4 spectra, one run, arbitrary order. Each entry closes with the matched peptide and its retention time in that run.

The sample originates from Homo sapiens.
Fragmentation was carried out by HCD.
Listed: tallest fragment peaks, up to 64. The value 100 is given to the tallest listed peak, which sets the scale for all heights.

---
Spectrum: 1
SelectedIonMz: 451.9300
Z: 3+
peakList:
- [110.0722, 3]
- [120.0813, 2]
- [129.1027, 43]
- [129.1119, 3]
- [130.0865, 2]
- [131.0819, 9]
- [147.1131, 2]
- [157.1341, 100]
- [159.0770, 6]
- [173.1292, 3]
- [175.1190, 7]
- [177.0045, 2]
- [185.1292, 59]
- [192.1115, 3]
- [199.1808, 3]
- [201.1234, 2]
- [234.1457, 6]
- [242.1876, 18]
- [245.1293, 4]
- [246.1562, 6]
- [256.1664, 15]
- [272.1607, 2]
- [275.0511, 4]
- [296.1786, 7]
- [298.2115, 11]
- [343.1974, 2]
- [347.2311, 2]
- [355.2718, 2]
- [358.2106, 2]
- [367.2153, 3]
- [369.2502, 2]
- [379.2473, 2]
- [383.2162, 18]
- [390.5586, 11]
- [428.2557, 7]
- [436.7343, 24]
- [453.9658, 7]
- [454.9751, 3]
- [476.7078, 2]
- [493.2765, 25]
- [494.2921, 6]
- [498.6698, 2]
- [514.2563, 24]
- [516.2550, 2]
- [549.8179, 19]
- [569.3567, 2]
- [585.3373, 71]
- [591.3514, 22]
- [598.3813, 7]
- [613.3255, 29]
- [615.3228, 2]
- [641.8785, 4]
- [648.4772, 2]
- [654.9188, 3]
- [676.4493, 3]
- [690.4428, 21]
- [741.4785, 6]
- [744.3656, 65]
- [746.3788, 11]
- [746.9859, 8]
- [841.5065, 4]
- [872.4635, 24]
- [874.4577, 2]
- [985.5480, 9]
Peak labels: 110.0722: imm(H), 157.1341: a2, 175.1190: y1, 185.1292: b2, 192.1115: y3^2+, 242.1876: int(LK), 246.1562: y2, 256.1664: b3, 298.2115: int(LAL), 355.2718: int(LLK), 369.2502: b4, 383.2162: y3, 390.5586: y10^3+, 428.2557: y11^3+, 436.7343: y7^2+, 493.2765: y8^2+, 514.2563: y4, 549.8179: y9^2+, 585.3373: y10^2+, 613.3255: y5, 641.8785: y11^2+, 744.3656: y6, 872.4635: y7, 985.5480: y8
Suggested sequence: ALALLKMVMHAR [90%]
Recorded at 56.8 min

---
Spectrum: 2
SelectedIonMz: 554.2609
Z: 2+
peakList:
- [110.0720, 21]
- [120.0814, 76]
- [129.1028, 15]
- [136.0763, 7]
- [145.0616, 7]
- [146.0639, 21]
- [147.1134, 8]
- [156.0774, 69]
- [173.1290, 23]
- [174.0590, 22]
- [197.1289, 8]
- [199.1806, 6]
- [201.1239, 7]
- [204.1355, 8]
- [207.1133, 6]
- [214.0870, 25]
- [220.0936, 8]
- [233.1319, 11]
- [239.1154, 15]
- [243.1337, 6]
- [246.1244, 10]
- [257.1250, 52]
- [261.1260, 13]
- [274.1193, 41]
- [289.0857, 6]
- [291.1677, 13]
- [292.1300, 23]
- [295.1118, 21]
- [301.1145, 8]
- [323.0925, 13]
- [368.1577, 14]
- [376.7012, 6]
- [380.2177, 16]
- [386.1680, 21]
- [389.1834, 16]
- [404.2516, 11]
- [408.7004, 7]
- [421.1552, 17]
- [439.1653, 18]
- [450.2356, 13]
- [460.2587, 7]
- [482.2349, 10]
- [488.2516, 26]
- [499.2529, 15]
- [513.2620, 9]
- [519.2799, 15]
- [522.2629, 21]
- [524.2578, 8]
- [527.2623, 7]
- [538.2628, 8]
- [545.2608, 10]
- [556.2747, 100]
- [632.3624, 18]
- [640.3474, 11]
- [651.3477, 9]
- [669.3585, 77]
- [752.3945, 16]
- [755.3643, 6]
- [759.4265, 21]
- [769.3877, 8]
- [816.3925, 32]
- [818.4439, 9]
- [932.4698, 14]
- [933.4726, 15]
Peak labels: 110.0720: imm(H), 120.0814: imm(F), 145.0616: b2, 156.0774: y1, 233.1319: int(M[Oxidation]L-CO), 239.1154: y2-H2O, 243.1337: int(LE), 257.1250: y2, 261.1260: int(M[Oxidation]L), 274.1193: b3-H2O, 292.1300: b3, 295.1118: int(FM[Oxidation]), 368.1577: y3-H2O, 376.7012: y7-CH4SO^2+, 386.1680: y3, 408.7004: y7^2+, 421.1552: b4-H2O, 439.1653: b4, 450.2356: y8-CH4SO^2+, 482.2349: y8^2+, 488.2516: b5-CH4SO, 499.2529: y4, 522.2629: precursor-CH4SO^2+, 538.2628: y5-H2O, 545.2608: precursor-H2O^2+, 556.2747: y5, 651.3477: y6-H2O, 669.3585: y6, 752.3945: y7-CH4SO, 816.3925: y7
Suggested sequence: GSFM[Oxidation]LGLETH [99%]
Recorded at 40.2 min

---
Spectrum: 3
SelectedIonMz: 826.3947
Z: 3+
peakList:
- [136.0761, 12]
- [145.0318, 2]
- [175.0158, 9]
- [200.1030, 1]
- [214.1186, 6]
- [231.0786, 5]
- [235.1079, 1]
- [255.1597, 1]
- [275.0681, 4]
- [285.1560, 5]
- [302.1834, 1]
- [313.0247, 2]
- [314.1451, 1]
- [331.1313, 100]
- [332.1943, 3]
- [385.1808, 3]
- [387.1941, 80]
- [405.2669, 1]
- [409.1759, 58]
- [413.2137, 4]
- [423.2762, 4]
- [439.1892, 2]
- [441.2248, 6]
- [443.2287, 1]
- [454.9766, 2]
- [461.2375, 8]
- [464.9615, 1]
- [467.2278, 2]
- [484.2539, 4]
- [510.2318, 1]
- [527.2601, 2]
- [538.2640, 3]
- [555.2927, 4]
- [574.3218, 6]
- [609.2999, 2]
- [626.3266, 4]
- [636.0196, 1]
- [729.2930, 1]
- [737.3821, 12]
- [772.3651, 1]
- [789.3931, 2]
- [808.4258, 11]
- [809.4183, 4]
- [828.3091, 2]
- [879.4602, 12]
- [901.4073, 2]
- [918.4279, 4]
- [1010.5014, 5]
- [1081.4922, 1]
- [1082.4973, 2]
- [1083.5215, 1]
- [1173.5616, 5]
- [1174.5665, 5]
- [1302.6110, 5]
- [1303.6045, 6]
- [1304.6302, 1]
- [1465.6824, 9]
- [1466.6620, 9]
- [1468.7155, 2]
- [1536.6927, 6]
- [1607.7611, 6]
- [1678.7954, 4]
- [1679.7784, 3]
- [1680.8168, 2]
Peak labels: 136.0761: imm(Y), 200.1030: int(AQ), 214.1186: int(VN), 235.1079: int(AY), 285.1560: int(VNA), 314.1451: int(NAQ), 332.1943: y3, 387.1941: b3, 413.2137: int(VNAQ), 443.2287: y4-H2O, 461.2375: y4, 574.3218: y5, 737.3821: y6, 808.4258: y7, 879.4602: y8, 1010.5014: y9, 1173.5616: y10, 1174.5665: y21^2+, 1302.6110: y11, 1303.6045: y11 isotope, 1304.6302: b12, 1465.6824: y12, 1536.6927: y13, 1607.7611: y14, 1678.7954: y15
Suggested sequence: ETRVNAQAAAYEYMAAYIENAK [99%]
Recorded at 60.1 min

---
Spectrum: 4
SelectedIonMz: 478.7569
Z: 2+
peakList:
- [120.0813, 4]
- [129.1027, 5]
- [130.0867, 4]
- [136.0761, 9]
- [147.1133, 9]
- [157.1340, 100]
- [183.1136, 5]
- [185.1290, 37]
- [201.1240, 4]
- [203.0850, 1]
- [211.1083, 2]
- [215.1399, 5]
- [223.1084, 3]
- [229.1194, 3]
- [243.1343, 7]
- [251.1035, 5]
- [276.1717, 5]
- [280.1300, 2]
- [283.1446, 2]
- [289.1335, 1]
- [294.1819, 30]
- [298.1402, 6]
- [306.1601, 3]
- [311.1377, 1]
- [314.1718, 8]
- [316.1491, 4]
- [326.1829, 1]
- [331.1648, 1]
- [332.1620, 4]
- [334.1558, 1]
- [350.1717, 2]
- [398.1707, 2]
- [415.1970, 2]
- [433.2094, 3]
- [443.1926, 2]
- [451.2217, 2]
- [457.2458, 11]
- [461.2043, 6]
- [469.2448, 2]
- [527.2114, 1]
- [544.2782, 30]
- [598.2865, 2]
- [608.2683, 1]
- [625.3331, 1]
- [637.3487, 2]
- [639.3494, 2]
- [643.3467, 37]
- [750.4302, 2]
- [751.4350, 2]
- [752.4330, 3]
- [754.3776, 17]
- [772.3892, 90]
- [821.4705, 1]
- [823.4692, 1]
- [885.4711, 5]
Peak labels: 120.0813: imm(F), 129.1027: y1-H2O, 130.0867: y1-NH3, 136.0761: imm(Y), 147.1133: y1, 157.1340: a2, 185.1290: b2, 201.1240: int(EV-CO), 211.1083: int(EV-H2O), 215.1399: int(LE-CO), 223.1084: int(SY-CO), 229.1194: int(EV), 243.1343: int(LE), 251.1035: int(SY), 276.1717: y2-H2O, 283.1446: int(YF-CO), 294.1819: y2, 298.1402: int(EVS-H2O), 311.1377: int(YF), 314.1718: b3, 316.1491: int(EVS), 332.1620: int(VSY-H2O), 350.1717: int(VSY), 398.1707: int(SYF), 457.2458: y3, 544.2782: y4, 625.3331: y5-H2O, 643.3467: y5, 754.3776: y6-H2O, 772.3892: y6, 885.4711: y7
Suggested sequence: ALEVSYFK [99%]
Recorded at 39.6 min